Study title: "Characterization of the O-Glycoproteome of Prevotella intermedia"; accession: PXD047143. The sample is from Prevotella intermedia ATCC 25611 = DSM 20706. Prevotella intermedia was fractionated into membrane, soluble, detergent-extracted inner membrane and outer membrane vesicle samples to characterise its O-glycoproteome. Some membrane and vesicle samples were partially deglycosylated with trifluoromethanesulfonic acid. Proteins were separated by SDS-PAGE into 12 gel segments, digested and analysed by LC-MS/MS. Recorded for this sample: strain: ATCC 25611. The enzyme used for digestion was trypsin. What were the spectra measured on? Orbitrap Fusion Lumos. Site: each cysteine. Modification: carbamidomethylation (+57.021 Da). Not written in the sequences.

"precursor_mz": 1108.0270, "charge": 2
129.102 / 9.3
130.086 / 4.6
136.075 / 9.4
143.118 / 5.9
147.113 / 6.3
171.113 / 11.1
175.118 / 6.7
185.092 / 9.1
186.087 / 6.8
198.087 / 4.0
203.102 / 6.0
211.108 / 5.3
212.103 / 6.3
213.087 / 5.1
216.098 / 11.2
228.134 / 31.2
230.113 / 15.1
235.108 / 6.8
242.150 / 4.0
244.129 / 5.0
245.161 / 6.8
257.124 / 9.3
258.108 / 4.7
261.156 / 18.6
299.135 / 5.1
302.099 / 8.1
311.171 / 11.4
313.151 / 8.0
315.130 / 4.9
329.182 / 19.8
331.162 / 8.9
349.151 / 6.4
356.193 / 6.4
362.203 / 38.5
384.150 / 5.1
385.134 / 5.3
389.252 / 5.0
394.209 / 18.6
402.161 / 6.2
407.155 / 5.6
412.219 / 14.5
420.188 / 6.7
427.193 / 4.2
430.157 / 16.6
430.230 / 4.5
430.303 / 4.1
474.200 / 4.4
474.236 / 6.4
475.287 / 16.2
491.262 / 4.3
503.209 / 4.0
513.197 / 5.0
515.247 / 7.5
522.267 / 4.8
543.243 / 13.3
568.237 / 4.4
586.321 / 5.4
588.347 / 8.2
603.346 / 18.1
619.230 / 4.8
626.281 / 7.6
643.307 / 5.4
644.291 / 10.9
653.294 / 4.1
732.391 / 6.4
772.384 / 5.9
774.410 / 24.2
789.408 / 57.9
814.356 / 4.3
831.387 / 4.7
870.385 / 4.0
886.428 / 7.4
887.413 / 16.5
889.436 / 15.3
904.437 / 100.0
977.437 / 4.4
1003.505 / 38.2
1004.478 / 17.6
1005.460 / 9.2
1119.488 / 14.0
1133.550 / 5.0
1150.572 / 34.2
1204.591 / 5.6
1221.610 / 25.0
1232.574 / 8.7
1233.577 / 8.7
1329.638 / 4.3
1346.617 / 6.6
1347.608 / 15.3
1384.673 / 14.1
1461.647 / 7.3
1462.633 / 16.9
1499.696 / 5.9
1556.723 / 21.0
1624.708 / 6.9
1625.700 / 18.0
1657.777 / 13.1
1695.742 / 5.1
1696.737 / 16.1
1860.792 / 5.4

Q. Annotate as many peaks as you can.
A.
y1 +K	147.11
y2 +N	261.16
y3 +T	362.20
y4 +I	475.29
y5 +Q	603.35
y6 +E	732.39
y7 +G	789.41
y8 +N[Deamidated]	904.44
y9 +V	1003.51
y10 +F	1150.57
y11 +A	1221.61
y12 +Y	1384.67
y13 +D	1499.70
y14 +G	1556.72
y15 +T	1657.78
b2 +LN	228.13
b3 +T	329.18
b4 +T	430.23
b8	831.39
y1-H2O	129.10
y1-NH3	130.09
y2-NH3	244.13
y5-NH3	586.32
y7-NH3	772.38
y8-H2O	886.43
y8-NH3	887.41
y10-NH3	1133.55
y11-NH3	1204.59
b2-NH3	211.11
b3-H2O	311.17
b4-H2O	412.22
b8-NH3	814.36
int TT-H2O	185.09
int NT-H2O	198.09
int TT	203.10
int TQ-H2O	212.10
int NT	216.10
int TQ	230.11
int YA	235.11
int QI	242.15
int EQ	258.11
int N[Deamidated]GE	302.10
int TTQ-H2O	313.15
int GEQ	315.13
int TTQ	331.16
int QTGD	402.16
int GDYA	407.16
int N[Deamidated]GEQ	430.16
imm(Y)	136.08

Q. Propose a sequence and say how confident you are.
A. LNTTQTGDYAFVN[Deamidated]GEQITNK
Estimated probability: 99%

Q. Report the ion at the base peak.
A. Identity of m/z 904.437: y8 - the last 8 residues (NGEQITNK), charge 1+.

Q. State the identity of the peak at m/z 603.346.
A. m/z 603.346 is y5: the last 5 residues (QITNK), charge 1+.

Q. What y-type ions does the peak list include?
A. y1, y2, y3, y4, y5, y6, y7, y8, y9, y10, y11, y12, y13, y14 and y15.